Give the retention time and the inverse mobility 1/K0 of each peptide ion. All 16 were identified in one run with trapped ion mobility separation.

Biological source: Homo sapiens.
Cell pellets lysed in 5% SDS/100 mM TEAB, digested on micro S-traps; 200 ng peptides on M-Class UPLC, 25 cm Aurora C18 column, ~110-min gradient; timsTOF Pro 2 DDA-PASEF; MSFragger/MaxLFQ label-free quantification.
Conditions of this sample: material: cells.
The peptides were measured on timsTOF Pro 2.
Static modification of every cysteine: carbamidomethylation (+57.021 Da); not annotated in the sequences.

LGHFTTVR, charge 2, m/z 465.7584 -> 1/K0 0.807, RT 35.2 min
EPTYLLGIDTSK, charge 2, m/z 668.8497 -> 1/K0 0.970, RT 78.3 min
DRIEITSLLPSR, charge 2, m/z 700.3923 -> 1/K0 0.970, RT 83.2 min
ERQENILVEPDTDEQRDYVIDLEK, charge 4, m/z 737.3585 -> 1/K0 0.922, RT 84.9 min
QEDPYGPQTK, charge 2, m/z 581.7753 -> 1/K0 0.864, RT 32.4 min
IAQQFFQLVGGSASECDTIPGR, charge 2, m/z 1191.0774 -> 1/K0 1.244, RT 96.9 min
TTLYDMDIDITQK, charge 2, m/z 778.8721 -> 1/K0 0.993, RT 88.4 min
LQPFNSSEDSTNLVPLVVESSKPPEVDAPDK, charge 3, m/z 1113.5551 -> 1/K0 1.236, RT 96.8 min
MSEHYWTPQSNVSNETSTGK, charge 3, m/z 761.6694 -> 1/K0 0.903, RT 55.4 min
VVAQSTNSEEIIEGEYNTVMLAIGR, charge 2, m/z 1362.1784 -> 1/K0 1.339, RT 110.2 min
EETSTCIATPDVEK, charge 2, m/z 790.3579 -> 1/K0 1.005, RT 52.4 min
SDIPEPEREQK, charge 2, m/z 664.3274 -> 1/K0 0.919, RT 33.1 min
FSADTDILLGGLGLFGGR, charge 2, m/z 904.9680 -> 1/K0 1.094, RT 112.3 min
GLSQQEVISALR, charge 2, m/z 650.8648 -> 1/K0 0.926, RT 74.1 min
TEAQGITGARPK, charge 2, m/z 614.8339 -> 1/K0 0.912, RT 14.3 min
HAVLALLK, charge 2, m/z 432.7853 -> 1/K0 0.852, RT 52.9 min